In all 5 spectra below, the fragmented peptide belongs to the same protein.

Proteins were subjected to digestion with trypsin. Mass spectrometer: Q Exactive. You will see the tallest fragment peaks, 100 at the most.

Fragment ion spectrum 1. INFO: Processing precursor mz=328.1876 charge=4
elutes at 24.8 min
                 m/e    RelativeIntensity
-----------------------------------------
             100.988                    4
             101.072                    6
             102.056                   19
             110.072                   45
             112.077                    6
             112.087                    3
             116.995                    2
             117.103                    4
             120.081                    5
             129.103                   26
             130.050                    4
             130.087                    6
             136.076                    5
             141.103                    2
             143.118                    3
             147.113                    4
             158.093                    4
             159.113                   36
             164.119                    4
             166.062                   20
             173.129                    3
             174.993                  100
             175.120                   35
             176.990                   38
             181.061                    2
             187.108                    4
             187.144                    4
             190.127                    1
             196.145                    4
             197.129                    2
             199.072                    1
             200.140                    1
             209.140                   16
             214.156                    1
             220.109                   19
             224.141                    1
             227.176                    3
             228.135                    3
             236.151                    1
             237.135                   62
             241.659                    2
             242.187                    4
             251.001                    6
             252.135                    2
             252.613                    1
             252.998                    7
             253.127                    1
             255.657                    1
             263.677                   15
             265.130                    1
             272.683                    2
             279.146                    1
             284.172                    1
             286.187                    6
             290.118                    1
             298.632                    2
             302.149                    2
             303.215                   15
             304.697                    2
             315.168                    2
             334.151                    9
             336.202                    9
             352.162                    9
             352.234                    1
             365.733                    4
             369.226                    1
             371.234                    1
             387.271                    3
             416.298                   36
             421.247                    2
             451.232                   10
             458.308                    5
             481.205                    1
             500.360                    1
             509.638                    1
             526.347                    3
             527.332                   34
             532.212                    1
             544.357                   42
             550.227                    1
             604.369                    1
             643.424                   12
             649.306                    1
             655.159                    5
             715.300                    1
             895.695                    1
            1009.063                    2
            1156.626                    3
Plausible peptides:
* VHVDESVQLKR	99%
Peak identities: immonium Q at 101.07 | immonium E at 102.06 | immonium H at 110.07 | immonium R-NH3 at 112.09 | y1-NH3 at 158.09 | internal-SV-CO at 159.11 | y1 at 175.12 | internal-SV at 187.11 | y3-NH3++ at 200.14 | a2 at 209.14 | internal-VQ at 228.14 | b2 at 237.14 | internal-LK at 242.19 | y4++ at 272.68 | y2-NH3 at 286.19 | y2 at 303.22 | internal-SVQ at 315.17 | b3 at 336.20 | internal-HVD at 352.16 | y6++ at 365.73 | y3 at 416.30 | y7-H2O++ at 421.25 | b4 at 451.23 | internal-HVDE at 481.21 | y4-H2O at 526.35 | y4-NH3 at 527.33 | y4 at 544.36 | y5 at 643.42

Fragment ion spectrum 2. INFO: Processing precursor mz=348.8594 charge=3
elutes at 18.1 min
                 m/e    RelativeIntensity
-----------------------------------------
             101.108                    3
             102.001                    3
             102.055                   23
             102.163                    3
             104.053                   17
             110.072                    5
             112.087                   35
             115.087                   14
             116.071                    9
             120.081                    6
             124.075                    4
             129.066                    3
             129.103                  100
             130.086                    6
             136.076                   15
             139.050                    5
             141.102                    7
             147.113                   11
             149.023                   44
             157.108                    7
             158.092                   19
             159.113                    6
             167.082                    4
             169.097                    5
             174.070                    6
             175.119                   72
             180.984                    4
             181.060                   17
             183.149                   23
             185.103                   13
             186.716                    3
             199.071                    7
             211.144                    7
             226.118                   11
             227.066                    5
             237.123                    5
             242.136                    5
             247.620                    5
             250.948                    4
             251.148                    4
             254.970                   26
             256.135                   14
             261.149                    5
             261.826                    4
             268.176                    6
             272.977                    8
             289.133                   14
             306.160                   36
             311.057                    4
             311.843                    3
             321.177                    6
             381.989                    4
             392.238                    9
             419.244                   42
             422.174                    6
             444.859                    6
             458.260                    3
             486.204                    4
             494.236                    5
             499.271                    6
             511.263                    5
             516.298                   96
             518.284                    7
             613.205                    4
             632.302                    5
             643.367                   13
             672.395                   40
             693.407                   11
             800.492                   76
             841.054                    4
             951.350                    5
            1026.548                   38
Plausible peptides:
* EDKRPLMR	99%
Peak identities: immonium K at 101.11 | a1 at 102.06 | immonium M at 104.05 | immonium R-NH3 at 112.09 | y1-H2O at 157.11 | y1-NH3 at 158.09 | y1 at 175.12 | internal-PL-CO at 183.15 | internal-PL at 211.14 | b2-H2O at 227.07 | b4-H2O++ at 256.14 | y2-NH3 at 289.13 | y2 at 306.16 | y6-NH3++ at 392.24 | y3 at 419.24 | y7++ at 458.26 | y4-NH3 at 499.27 | b4-H2O at 511.26 | y4 at 516.30 | y5 at 672.40 | y6 at 800.49

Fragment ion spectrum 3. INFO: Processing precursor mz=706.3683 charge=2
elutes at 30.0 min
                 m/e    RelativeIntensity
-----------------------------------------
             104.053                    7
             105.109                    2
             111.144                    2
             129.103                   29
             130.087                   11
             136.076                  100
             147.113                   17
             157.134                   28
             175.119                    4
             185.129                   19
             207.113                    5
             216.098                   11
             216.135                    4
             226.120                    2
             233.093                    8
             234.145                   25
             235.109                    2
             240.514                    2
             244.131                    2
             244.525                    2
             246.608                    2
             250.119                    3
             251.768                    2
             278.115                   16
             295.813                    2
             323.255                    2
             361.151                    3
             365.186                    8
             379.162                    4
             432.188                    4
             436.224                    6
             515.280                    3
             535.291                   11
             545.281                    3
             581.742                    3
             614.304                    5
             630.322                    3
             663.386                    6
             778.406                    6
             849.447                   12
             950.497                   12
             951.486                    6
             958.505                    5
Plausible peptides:
* LAYNTADKVAMSK	99%
Peak identities: immonium M at 104.05 | y1-H2O at 129.10 | y1-NH3 at 130.09 | immonium Y at 136.08 | y1 at 147.11 | a2 at 157.13 | b2 at 185.13 | internal-AY-CO at 207.11 | internal-NT at 216.10 | y2-H2O at 216.14 | y2 at 234.15 | internal-AY at 235.11 | internal-DK at 244.13 | internal-YN-CO at 250.12 | internal-YN at 278.12 | internal-YNT-H2O at 361.15 | y3 at 365.19 | internal-YNT at 379.16 | y4 at 436.22 | b10-H2O++ at 515.28 | y5 at 535.29 | b5-H2O at 545.28 | y11++ at 614.30 | y6 at 663.39 | y7 at 778.41 | y8 at 849.45 | y9 at 950.50 | b9-H2O at 958.51

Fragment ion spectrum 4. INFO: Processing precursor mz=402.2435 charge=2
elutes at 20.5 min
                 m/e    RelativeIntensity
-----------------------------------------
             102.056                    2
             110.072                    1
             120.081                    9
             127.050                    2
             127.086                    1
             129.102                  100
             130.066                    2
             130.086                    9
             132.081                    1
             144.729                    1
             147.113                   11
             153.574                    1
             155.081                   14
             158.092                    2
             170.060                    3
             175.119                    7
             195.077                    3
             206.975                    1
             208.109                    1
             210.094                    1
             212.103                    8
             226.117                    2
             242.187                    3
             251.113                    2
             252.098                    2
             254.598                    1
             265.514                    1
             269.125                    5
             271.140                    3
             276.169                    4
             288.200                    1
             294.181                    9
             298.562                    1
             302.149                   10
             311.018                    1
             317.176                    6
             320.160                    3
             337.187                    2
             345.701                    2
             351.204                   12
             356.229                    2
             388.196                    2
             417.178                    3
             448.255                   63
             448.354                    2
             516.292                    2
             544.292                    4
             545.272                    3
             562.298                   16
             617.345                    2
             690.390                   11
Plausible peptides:
* IKNPGFK	99%
Peak identities: immonium F at 120.08 | internal-PG-CO at 127.09 | y1-H2O at 129.10 | y1-NH3 at 130.09 | y1 at 147.11 | internal-PG at 155.08 | internal-NP at 212.10 | b2 at 242.19 | internal-NPG at 269.13 | y2-H2O at 276.17 | y2 at 294.18 | internal-PGF at 302.15 | y6-NH3++ at 337.19 | y6++ at 345.70 | y3 at 351.20 | b3 at 356.23 | y4 at 448.26 | y5-NH3 at 545.27 | y5 at 562.30 | y6 at 690.39

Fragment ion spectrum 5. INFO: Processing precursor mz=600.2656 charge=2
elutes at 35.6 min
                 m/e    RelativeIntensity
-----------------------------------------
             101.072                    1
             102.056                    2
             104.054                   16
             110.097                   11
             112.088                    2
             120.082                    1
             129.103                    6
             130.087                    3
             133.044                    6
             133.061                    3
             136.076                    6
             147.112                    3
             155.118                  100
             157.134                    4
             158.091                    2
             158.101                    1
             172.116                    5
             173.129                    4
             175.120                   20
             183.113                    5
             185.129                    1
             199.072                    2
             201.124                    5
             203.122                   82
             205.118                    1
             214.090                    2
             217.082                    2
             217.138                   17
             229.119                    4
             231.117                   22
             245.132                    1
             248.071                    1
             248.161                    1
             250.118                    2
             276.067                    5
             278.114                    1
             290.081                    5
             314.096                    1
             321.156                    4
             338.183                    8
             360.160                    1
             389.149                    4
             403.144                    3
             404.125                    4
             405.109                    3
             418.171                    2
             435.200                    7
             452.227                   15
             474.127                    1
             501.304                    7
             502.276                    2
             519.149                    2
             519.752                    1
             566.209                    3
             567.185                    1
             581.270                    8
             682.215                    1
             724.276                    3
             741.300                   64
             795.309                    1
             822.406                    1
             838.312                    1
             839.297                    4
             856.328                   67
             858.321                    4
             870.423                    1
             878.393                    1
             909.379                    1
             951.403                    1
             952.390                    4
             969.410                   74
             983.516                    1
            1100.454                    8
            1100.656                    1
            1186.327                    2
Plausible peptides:
* VMLDC[+57.0215]ENYR	99%
Peak identities: immonium E at 102.06 | immonium M at 104.05 | immonium R-NH3 at 112.09 | immonium C(cam) at 133.04 | immonium Y at 136.08 | y1-NH3 at 158.09 | y1 at 175.12 | internal-LD-CO at 201.12 | a2 at 203.12 | internal-ML-CO at 217.14 | internal-LD at 229.12 | b2 at 231.12 | internal-ML at 245.13 | internal-DC[+57.0215]-CO at 248.07 | internal-NY-CO at 250.12 | internal-DC[+57.0215] at 276.07 | internal-NY at 278.11 | internal-C[+57.0215]E at 290.08 | y2-NH3 at 321.16 | y2 at 338.18 | internal-MLD at 360.16 | internal-LDC[+57.0215] at 389.15 | internal-C[+57.0215]EN at 404.13 | internal-DC[+57.0215]E at 405.11 | y3-NH3 at 435.20 | y3 at 452.23 | internal-DC[+57.0215]EN at 519.15 | internal-C[+57.0215]ENY at 567.19 | y4 at 581.27 | y5-NH3 at 724.28 | y5 at 741.30 | y6-H2O at 838.31 | y6-NH3 at 839.30 | y6 at 856.33 | y7-H2O at 951.40 | y7-NH3 at 952.39 | y7 at 969.41 | y8 at 1100.45

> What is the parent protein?
RNA-binding protein KhpB (khpB, A0AAE6M8Q9, Treponema phagedenis).

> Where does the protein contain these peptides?
VHVDESVQLKR (50-60), EDKRPLMR (108-115), IKNPGFK (146-152), VMLDCENYR (153-161), LAYNTADKVAMSK (171-183).

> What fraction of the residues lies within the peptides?
Of the 229 residues in the protein, the peptides cover 48, or 21%.